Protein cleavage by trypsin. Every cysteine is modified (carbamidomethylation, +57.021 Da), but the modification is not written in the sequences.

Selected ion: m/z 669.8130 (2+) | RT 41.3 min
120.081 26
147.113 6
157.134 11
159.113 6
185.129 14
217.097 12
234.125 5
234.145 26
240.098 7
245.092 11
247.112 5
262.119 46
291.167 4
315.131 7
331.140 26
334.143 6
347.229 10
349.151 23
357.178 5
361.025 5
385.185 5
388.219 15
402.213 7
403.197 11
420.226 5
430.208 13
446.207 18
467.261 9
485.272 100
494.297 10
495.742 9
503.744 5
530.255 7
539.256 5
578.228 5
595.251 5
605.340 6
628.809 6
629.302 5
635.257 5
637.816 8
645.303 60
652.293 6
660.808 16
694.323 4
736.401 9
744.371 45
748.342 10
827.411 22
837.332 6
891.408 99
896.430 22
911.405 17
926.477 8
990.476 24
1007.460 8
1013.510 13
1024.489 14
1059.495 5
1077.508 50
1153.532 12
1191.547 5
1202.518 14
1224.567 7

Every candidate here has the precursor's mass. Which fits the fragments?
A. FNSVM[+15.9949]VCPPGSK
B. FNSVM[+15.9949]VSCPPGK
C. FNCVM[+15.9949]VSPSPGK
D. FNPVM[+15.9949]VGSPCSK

Chosen: A (FNSVM[+15.9949]VCPPGSK).

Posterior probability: 99%
Annotated peaks: 485.272 = y5, 891.408 = y8, 645.303 = y6, 1077.508 = y10, 262.119 = b2, 744.371 = y7, 331.140 = b3-18, 120.081 = imm(F), 234.145 = y2, 990.476 = y9, 349.151 = b3, 827.411 = y8-64, 446.207 = y8^2, 660.808 = precursor-18^2, 388.219 = y4, 430.208 = b4-18, 1013.510 = y10-64, 245.092 = b2-17, 467.261 = y5-18, 495.742 = y9^2, 637.816 = precursor-64^2, 926.477 = y9-64, 530.255 = y10-18^2, 334.143 = SVM[+15.9949] internal, 837.332 = b7-17, 147.113 = y1, 1059.495 = y10-18, 1191.547 = y11, 539.256 = y10^2, 234.125 = a2, 595.251 = b5, 578.228 = b5-17, 247.112 = VM[+15.9949] internal, 694.323 = b6, 291.167 = y3
Probable co-eluting peptide: LAEQCNQFLSK/2 at m/z 669.33, with 185.129 = b2, 347.229 = y3, 494.297 = y4, 736.401 = y6, 896.430 = y7, 1024.489 = y8, 1153.532 = y9, 1224.567 = y10